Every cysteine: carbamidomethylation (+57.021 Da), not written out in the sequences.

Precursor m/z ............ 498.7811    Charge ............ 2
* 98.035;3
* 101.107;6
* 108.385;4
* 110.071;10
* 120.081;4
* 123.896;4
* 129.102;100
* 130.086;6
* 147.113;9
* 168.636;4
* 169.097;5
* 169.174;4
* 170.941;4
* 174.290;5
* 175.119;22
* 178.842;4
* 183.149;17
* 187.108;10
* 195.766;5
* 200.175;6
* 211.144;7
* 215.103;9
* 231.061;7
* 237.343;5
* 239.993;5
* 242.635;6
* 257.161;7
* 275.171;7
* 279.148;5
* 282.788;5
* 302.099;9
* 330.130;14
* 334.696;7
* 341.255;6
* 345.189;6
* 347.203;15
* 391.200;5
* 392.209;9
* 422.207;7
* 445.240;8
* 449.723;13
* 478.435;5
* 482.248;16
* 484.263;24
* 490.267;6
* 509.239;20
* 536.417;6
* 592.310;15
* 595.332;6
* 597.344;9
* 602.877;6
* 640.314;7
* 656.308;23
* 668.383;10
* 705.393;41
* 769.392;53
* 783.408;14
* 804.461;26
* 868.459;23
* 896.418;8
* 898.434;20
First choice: KVIFSM(ox)QK
How sure: 99%
Formula: C45H77N11O12S; Theoretical neutral mass: 995.5474 Da; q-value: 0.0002; Protein match: Energy-dependent translational throttle protein EttA (ettA, A5FFT5); Position in protein: 6-13; Species: Flavobacterium johnsoniae; Measured neutral mass: 995.548 Da; Stretches of unproven order: none
Fragment matches: 101.107 a1; 120.081 immonium F; 129.102 y1-H2O; 130.086 y1-NH3; 147.113 y1; 200.175 a2; 211.144 b2-NH3; 257.161 y2-H2O; 275.171 y2; 341.255 b3; 422.207 y3; 445.240 y4-CH4SO; 490.267 prec-NH3^2; 509.239 y4; 592.310 y5-CH4SO; 656.308 y5; 705.393 y6-CH4SO; 769.392 y6; 804.461 y7-CH4SO; 868.459 y7

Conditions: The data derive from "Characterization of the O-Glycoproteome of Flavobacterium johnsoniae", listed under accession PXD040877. The sample derives from Flavobacterium johnsoniae UW101. Sample details: strain: UW101; extract: SDS-PAGE gel bands, trypsin digest. Protease for the digest: trypsin. Instrument of acquisition: Orbitrap Fusion Lumos.